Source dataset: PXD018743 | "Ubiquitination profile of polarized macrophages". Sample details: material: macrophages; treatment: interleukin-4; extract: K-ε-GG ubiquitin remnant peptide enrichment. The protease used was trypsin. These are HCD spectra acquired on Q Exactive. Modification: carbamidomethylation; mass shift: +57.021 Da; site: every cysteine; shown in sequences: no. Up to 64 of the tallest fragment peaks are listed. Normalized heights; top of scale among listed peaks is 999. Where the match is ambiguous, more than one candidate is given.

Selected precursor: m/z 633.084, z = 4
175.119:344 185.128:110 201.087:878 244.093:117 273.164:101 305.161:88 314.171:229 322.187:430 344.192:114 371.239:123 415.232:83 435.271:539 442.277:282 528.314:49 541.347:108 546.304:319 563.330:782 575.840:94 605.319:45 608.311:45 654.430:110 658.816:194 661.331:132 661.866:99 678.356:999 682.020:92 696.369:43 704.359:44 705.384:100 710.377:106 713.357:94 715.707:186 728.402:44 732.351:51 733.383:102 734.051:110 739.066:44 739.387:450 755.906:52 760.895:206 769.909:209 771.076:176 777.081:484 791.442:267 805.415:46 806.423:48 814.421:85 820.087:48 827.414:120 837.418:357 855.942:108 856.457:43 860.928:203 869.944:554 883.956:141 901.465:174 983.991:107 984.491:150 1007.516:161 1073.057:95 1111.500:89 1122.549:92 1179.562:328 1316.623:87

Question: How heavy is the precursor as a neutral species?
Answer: Neutral mass: 2528.307 Da; formula: (m/z − 1.00728) × 4.

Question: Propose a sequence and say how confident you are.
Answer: AELATK(+114.04)KPLFHGDSEIDQLFR
Conf.: 98%

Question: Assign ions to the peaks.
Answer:
  678.356 y5
  201.087 b2
  563.330 y4
  869.944 b15^2+
  435.271 y3
  777.081 y19^3+
  739.387 y18^3+
  322.187 y2
  837.418 y14^2+
  175.119 y1
  1179.562 y10
  546.304 y4-17
  791.442 y6
  314.171 b3
  860.928 b15-18^2+
  658.816 y11^2+
  715.707 y17^3+
  901.465 y15^2+
  1007.516 y8
  984.491 b17^2+ M+1
  661.331 y5-17
  371.239 internal-K(+114.04)K
  244.093 internal-DQ
  344.192 internal-TK(+114.04)
  185.128 internal-LA
  983.991 b17^2+
  710.377 b6-18
  1073.057 y17^2+
  1122.549 y9
  682.020 y16^3+
  305.161 y2-17
  1316.623 y11
  415.232 internal-ATK(+114.04)
  732.351 y12^2+
  528.314 internal-LATK(+114.04)
  820.087 y20^3+
  805.415 b14^2+

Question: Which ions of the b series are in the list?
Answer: b2, b3, b14, b15 and b17.

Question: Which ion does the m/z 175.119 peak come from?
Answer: The annotation at m/z 175.119 is y1, which stands for the last residue (R), charge 1+.